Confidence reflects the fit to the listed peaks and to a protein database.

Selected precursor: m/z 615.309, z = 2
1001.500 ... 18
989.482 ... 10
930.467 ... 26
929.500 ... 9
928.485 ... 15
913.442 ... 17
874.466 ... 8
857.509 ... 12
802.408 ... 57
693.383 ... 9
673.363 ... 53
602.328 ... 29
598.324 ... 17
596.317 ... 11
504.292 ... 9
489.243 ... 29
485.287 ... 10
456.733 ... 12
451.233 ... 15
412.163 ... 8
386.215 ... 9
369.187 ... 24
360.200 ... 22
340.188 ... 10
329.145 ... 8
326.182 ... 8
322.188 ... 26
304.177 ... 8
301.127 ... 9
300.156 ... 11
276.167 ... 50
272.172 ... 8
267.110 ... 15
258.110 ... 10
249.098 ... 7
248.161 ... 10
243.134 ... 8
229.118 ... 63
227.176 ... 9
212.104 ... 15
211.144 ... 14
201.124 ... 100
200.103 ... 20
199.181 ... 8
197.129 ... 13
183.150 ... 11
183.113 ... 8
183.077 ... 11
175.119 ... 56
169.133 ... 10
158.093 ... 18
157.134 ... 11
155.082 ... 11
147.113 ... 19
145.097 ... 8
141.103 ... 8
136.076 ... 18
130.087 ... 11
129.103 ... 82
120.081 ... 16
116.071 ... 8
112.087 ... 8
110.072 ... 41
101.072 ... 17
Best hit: DLAQEAIENAR, 99%
Modified residues: none | Formula: C50H84N16O20 | Calculated monoisotopic mass: 1228.6048 Da | Matched intensity: 47% | Bonds covered: 8 of 10 | Taxon: Neurospora crassa
Peaks accounted for: 101.072 is immonium Q, 112.087 is immonium R-NH3, 158.093 is y1-NH3+, 175.119 is y1+, 200.103 is int AQ, 201.124 is a2+, 229.118 is b2+, 243.134 is int IE, 258.110 is int QE, 300.156 is b3+, 329.145 is int AQE, 360.200 is y3+, 456.733 is y8-H2O++, 489.243 is y4+, 602.328 is y5+, 673.363 is y6+, 802.408 is y7+, 913.442 is y8-NH3+, 930.467 is y8+, 1001.500 is y9+

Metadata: Sample origin: Neurospora crassa. Conditions of this sample: strain: FGSC 2489; genotype: wild type; medium: Vogel's salts, pre-grown on 2% sucrose; treatment: cellobiose; dose: 0.5%; time: 2 minute. The proteins were cleaved with trypsin. For these measurements the instrument was Q Exactive.